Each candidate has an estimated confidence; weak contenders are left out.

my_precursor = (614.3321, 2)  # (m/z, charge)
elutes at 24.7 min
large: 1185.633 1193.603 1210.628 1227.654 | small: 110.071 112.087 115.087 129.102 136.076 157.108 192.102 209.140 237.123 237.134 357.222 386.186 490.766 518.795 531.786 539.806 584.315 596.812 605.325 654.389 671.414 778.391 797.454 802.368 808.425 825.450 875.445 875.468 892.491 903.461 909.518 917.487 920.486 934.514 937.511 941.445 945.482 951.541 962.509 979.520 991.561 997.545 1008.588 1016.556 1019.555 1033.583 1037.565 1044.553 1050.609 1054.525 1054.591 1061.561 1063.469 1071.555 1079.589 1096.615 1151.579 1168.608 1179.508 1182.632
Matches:
- RLRMREHVM	high
Molecular formula: C50H90N20O12S2; Matched intensity: 23%; Bonds covered: 5 of 8; Order not fixed by the main ion series: L2-R3, M4-R5, H7-V8
Matched peaks:
- H immonium, 110.07
- R-NH3 immonium, 112.09
- b5(2+), 357.22
- y3, 386.19
- b8(2+), 539.81
- prec-H2O(2+), 605.33
- y6, 802.37
- b6-NH3, 825.45
- y7-NH3, 941.45
- b7-NH3, 962.51
- y8-NH3, 1054.53
- y8, 1071.56
- prec, 1227.65

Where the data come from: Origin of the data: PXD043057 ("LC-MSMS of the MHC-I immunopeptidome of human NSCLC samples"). The sample was taken from Homo sapiens. Conditions of this sample: material: lung tumor tissue; clinical group: non-small cell lung carcinoma; extract: MHC class I immunoprecipitation (W6/32), eluted peptides. Sample preparation did not include digestion with a protease. Instrument of acquisition: orbitrap.